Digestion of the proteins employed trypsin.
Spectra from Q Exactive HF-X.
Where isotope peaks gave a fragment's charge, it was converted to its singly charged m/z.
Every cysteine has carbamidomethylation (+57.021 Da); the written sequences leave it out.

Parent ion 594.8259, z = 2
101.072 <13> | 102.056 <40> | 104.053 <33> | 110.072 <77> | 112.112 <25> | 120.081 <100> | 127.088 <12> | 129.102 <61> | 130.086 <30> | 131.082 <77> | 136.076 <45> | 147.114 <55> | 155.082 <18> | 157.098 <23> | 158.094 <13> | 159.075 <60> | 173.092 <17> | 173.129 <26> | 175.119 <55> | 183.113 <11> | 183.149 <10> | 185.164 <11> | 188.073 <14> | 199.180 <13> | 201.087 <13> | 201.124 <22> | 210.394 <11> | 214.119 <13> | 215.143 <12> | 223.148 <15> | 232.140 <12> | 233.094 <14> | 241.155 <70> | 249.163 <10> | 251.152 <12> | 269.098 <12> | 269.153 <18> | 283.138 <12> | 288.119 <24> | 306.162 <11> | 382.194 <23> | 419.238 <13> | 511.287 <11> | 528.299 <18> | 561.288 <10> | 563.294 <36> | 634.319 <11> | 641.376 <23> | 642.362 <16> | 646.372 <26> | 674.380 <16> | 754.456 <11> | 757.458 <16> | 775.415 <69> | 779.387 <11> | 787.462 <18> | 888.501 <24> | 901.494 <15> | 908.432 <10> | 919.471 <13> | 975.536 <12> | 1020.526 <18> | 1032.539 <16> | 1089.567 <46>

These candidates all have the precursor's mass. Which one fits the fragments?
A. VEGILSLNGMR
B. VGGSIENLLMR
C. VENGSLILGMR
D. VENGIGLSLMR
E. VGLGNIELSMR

B, VGGSIENLLMR. How many b and y ions does each candidate match? 3 for A, 11 for B, 3 for C, 4 for D and 6 for E.

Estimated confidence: very high
Explained peaks: 175.119 -> y1, 306.162 -> y2, 419.238 -> y3, 646.372 -> y5, 775.415 -> y6, 888.501 -> y7, 975.536 -> y8, 1032.539 -> y9, 1089.567 -> y10, 157.098 -> b2, 214.119 -> b3, 158.094 -> y1-NH3, 283.138 -> b4-H2O, 129.102 -> a2, 102.056 -> imm E, 104.053 -> imm M